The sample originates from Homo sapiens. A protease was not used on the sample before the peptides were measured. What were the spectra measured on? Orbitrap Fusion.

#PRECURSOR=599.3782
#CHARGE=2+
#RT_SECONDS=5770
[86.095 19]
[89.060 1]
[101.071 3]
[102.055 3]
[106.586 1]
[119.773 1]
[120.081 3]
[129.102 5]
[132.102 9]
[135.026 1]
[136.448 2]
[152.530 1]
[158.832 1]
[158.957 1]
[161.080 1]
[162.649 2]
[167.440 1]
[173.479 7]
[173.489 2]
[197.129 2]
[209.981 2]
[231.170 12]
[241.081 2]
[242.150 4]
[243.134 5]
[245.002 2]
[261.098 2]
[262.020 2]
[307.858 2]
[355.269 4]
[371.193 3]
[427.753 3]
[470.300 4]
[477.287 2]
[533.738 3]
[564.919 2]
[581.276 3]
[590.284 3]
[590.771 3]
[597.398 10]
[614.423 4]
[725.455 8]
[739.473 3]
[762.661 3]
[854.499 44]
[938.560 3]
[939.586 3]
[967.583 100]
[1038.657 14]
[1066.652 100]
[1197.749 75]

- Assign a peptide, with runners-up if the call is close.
  KLLELQELVL (confident)

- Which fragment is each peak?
  86.095 → immonium L/I
101.071 → immonium Q
102.055 → immonium E
132.102 → y1
231.170 → y2
242.150 → int LQ
243.134 → int LE
355.269 → b3
371.193 → int ELQ
427.753 → b7++
597.398 → b5
725.455 → b6
854.499 → b7
938.560 → y8-H2O
939.586 → a8
967.583 → b8
1038.657 → a9
1066.652 → b9
1197.749 → p

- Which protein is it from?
  Golgin subfamily A member 2 (GOLGA2, Q08379), residues 881 to 890 (other genes whose proteins hold it: 4).

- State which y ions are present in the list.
  y1 and y2.

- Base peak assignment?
  m/z 967.583 is labelled b8, which refers to the first 8 residues (KLLELQEL), charge 1+.